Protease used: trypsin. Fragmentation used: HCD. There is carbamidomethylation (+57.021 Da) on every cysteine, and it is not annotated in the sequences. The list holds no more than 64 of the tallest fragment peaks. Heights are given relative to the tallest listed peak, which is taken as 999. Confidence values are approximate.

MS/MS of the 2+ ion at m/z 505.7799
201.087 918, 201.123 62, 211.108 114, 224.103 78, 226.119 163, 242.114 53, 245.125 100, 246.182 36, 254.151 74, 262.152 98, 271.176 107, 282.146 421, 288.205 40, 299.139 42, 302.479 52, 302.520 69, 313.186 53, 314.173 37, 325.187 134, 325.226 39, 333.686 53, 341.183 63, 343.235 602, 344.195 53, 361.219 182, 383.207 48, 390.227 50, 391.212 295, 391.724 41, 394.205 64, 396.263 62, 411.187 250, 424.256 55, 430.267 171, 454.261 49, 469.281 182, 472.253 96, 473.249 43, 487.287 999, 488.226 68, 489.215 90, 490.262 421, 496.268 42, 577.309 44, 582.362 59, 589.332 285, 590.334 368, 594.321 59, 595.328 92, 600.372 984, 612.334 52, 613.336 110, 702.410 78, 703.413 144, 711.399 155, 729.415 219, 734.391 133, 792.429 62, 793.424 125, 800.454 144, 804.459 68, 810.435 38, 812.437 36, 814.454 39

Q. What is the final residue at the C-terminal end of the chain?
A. Lysine, symbol K.

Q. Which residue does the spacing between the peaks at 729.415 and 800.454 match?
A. Between the peaks lies a gap of 71.039, matching alanine (A), for which the residue mass is 71.037.

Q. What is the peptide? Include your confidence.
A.
- [Gln->pyro-Glu]-QVAELGSPVK [firm]

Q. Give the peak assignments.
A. 201.087: internal AE; 211.108: b2; 224.103: internal GSP-18; 242.114: internal GSP; 246.182: y2; 254.151: a3; 282.146: b3; 314.173: internal AEL; 325.226: y3-18; 341.183: internal GSPV; 343.235: y3; 391.724: y8-18^2; 411.187: b4; 430.267: y4; 469.281: y5-18; 487.287: y5; 582.362: y6-18; 600.372: y6; 711.399: y7-18; 729.415: y7; 800.454: y8
Likely co-fragmented peptide: VPQVSTPTLVEVSR (3+), giving 262.152: y2; 325.187: b3; 361.219: y3; 424.256: b4; 490.262: y4; 589.332: y5; 612.334: b6; 810.435: b8